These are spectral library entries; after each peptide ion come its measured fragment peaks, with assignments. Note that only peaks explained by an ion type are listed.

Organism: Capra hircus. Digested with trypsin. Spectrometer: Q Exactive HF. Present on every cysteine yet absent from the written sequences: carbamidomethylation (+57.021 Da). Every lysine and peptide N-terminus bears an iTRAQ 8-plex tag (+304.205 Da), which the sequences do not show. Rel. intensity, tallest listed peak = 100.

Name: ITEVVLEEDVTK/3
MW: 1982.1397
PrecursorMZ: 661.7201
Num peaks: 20
102.055 31 immonium E
201.124 9 internal-VT
215.140 14 internal-LE-CO
243.135 24 internal-LE
245.077 13 internal-ED
305.211 23 intact tag
418.294 46 b(1)
451.315 62 y(1)
487.202 6 internal-LEED
501.332 9 b(2)-H2O
519.336 10 b(2)
552.363 60 y(2)
630.370 7 b(3)-H2O
648.383 87 b(3)
651.434 12 y(3)
729.435 8 b(4)-H2O
747.452 100 b(4)
766.464 11 y(4)
846.522 65 b(5)
959.605 16 b(6)
Probability correct: 99%

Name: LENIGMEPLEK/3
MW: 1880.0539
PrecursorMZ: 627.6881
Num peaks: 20
102.055 43 immonium E
104.053 41 immonium M
183.149 37 internal-PL-CO
211.145 21 internal-PL
305.209 24 intact tag
390.297 18 a(1)
395.751 12 y(4) 2+
418.293 57 b(1)
451.315 68 y(1)
547.337 31 b(2)
562.348 23 y(2)-H2O
580.356 39 y(2)
633.384 10 a(3)
661.378 100 b(3)
693.442 20 y(3)
774.455 21 b(4)
790.490 27 y(4)
831.482 61 b(5)
934.530 13 a(6)
962.524 14 b(6)
Probability correct: 99%

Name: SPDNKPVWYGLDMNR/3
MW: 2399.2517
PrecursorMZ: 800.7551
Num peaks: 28
112.087 8 immonium R-NH3
136.076 11 immonium Y
159.090 20 immonium W
169.133 19 internal-PV-CO
175.119 43 y(1)
197.128 13 internal-PV
272.136 13 y(2)-NH3
289.162 9 y(2)
364.247 8 a(1)
383.209 12 internal-PVW
392.241 76 b(1)
403.176 10 y(3)-NH3
420.202 77 y(3)
518.201 8 y(4)-NH3
535.232 13 y(4)
575.834 14 b(5) 2+
604.322 21 b(3)
624.359 7 b(6) 2+
648.317 7 y(5)
673.897 8 b(7) 2+
705.334 40 y(6)
718.362 18 b(4)
759.430 9 internal-PDNK
868.398 47 y(7)
1054.477 53 y(8)
1153.542 17 y(9)
1232.595 6 y(10)-H2O
1250.600 100 y(10)
Probability correct: 99%